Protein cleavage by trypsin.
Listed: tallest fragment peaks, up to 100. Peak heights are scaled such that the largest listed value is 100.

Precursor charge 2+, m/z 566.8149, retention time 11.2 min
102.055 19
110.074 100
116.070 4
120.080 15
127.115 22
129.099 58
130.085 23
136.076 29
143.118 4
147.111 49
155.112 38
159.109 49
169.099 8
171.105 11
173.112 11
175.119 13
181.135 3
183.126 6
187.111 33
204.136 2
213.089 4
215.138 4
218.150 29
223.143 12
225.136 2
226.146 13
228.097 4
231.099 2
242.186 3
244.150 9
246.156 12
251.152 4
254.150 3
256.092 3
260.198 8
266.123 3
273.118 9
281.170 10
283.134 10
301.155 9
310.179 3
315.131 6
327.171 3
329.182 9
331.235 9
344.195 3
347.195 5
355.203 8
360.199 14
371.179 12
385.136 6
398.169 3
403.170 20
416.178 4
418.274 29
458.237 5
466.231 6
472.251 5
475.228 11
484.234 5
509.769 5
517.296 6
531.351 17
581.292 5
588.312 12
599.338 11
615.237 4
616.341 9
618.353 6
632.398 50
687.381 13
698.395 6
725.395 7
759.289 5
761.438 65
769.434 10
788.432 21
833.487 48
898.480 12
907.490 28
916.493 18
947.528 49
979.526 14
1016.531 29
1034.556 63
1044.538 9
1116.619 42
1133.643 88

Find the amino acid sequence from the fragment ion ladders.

A neutral mass of 1131.615 Da follows from the precursor at m/z 566.8149 with charge 2+.

y series (read from the C-terminus; start 19.018, water plus a proton):
y1 147.111: +128.093 = K
y2 260.198: +113.087 = L/I
y3 331.235: +71.037 = A
y4 418.274: +87.039 = S
y5 531.351: +113.077 = L/I
y6 632.398: +101.047 = T
y7 761.438: +129.040 = E
Last y ion to whole peptide (MH+): 371.18 = unidentified residues

b ions read from the N-terminal end; the starting point is a proton (1.007):
b2 187.111: +186.104 = perhaps S + V (order unknown)
b3 301.155: +114.044 = N

Between the cleavages of b 301.155 and y 761.438, by the precursor mass: 71.04 = A

Together the steps give (186.104 Da)NAETLSALK, with each open stretch written as its mass. L = Leu or Ile.

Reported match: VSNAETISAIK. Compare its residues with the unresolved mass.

186.104 = VS (calculated 186.100)
Peptide mass: 1131.614 Da (calculated).

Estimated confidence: 0.99
Fragment annotation: {"y1 +K": 147.111, "y2 +I": 260.198, "y3 +A": 331.235, "y4 +S": 418.274, "y5 +I": 531.351, "y6 +T": 632.398, "y7 +E": 761.438, "b2 +VS": 187.111, "b3 +N": 301.155, "y1-NH3": 130.085, "y2-H2O": 242.186, "y10-NH3": 1016.531, "b2-H2O": 169.099, "int. SNA": 273.118, "int. NAE": 315.131, "int. NAET": 416.178, "Imm-E": 102.055}